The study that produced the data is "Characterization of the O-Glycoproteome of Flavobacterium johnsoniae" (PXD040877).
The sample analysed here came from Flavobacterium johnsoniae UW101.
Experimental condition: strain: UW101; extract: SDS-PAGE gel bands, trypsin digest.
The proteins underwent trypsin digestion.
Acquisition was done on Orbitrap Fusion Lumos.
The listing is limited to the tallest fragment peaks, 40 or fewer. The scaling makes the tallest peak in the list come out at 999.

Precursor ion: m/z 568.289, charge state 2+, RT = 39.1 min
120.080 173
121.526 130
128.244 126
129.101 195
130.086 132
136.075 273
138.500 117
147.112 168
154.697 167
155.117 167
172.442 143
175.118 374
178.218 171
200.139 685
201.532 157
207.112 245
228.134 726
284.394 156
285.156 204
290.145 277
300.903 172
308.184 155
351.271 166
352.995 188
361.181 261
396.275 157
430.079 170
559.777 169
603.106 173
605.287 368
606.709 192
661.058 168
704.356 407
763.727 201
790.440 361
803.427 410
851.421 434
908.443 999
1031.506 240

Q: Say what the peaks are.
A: 175.12 (y1); 290.15 (y2); 605.29 (y5); 704.36 (y6); 851.42 (y7); 908.44 (y8); 228.13 (b2); 285.16 (b3); 200.14 (a2); 559.78 (p-NH3++); 120.08 (imm(F))

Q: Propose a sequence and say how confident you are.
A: NLGFVLSDDR (confidence 99%)